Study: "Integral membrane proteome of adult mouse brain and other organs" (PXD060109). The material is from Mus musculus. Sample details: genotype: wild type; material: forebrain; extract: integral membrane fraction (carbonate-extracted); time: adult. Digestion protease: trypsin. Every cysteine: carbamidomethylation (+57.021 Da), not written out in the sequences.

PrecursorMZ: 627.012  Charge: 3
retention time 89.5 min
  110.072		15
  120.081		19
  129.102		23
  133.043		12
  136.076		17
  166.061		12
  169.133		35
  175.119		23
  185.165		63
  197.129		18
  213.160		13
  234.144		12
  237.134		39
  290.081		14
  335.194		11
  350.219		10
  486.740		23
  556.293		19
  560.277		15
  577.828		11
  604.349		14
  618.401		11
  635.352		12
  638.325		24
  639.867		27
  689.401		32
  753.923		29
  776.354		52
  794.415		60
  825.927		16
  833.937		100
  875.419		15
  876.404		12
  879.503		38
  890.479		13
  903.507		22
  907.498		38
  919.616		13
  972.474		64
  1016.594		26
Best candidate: VICEVAHITLDRSPLR
Probability: 90%
Mods: only the fixed ones | Backbone bonds with an ion: 7 of 15 | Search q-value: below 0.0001 | Precursor neutral mass: 1878.014 Da | Stretches of unproven order: H7-L15
Interpreted peaks: H immonium 110.072, C(cam) immonium 133.043, y1 175.119, a2 185.165, b2 213.160, y14 3+ 556.293, y10 2+ 604.349, y11 2+ 639.867, y12 2+ 689.401, y13 2+ 753.923, y14 2+ 833.937, y15 2+ 890.479